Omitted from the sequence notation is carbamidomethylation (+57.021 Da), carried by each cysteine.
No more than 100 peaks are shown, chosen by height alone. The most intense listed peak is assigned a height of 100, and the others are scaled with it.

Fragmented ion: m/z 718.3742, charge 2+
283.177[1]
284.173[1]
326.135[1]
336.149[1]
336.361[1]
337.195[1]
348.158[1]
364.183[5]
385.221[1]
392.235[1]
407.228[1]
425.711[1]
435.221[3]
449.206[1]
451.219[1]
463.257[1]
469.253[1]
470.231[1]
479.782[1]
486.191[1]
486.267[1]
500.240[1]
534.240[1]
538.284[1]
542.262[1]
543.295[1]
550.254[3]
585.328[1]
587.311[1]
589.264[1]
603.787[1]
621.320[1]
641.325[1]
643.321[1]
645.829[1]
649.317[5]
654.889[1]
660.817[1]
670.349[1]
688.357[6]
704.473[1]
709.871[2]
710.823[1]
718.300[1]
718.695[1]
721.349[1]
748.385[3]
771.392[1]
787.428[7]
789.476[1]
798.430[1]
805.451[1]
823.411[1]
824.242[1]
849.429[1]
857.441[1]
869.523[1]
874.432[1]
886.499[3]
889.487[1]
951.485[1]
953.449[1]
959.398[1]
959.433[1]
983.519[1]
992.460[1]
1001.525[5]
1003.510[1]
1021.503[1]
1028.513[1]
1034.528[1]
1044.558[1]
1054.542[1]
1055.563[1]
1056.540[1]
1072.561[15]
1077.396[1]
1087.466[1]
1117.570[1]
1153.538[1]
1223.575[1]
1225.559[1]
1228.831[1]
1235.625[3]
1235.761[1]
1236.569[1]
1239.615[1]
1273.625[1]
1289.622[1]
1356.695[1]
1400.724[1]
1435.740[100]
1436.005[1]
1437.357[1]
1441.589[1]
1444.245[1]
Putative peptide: K[Lactyl]YADVVTTTTHK 90%
PTMs: lactylation on K1; Calculated monoisotopic mass: 1434.7355 Da; Intensity explained: 88%; Source protein: Serine hydroxymethyltransferase, mitochondrial (Shmt2, Q9CZN7); Taxon: Mus musculus
Assigned peaks: 284.173 is y2, 364.183 is b2, 385.221 is y3, 407.228 is a3, 435.221 is b3, 486.267 is y4, 550.254 is b4, 587.311 is y5, 621.320 is a5, 649.317 is b5, 670.349 is y6-H2O, 688.357 is y6, 748.385 is b6, 787.428 is y7, 849.429 is b7, 886.499 is y8, 983.519 is y9-H2O, 1001.525 is y9, 1054.542 is y10-H2O, 1072.561 is y10, 1235.625 is y11, 1289.622 is b11, 1435.740 is precursor

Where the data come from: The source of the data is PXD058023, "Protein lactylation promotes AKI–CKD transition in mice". Sample: Mus musculus. Sample details: material: kidney. The digesting enzyme was trypsin. Tandem mass spectra were obtained on timsTOF Pro. These are deconvoluted peaks, so an ion of higher charge, the precursor included, can appear at its 1+ m/z.